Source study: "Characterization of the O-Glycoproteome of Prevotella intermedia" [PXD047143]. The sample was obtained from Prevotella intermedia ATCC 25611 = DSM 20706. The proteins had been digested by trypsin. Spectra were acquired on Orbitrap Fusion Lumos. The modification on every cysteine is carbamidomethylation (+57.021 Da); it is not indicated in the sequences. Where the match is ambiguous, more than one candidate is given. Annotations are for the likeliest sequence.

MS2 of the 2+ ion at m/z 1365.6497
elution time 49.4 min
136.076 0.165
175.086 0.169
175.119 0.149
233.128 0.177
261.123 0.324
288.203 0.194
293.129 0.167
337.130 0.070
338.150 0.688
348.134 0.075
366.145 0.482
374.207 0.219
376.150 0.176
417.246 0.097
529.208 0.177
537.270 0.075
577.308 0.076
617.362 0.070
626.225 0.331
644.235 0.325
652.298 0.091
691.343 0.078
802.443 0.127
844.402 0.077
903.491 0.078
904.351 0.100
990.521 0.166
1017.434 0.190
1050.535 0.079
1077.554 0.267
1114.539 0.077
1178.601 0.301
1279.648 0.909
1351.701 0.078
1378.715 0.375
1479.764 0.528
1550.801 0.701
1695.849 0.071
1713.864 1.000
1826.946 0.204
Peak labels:
| m/z | ion |
|---|---|
| 175.12 | y1 |
| 288.20 | y2 |
| 417.25 | y3 |
| 617.36 | y5 |
| 802.44 | y7 |
| 903.49 | y8 |
| 990.52 | y9 |
| 1077.55 | y10 |
| 1178.60 | y11 |
| 1279.65 | y12 |
| 1378.72 | y13 |
| 1479.76 | y14 |
| 1550.80 | y15 |
| 1713.86 | y16 |
| 1826.95 | y17 |
| 366.15 | b2 |
| 529.21 | b3 |
| 644.24 | b4 |
| 904.35 | b6 |
| 1017.43 | b7 |
| 1695.85 | y16-18 |
| 348.13 | b2-18 |
| 626.23 | b4-18 |
| 175.09 | a1 |
| 338.15 | a2 |
| 233.13 | internal PY-28 |
| 261.12 | internal PY |
| 374.21 | internal PYI |
| 376.15 | internal YDP |
| 537.27 | internal PYIY |
| 136.08 | imm. Y |
Possible peptides:
* W[+15.9949]YYDPYIYATVTTSSTGQTVELR - 75%
Neutral mass: 2729.285 Da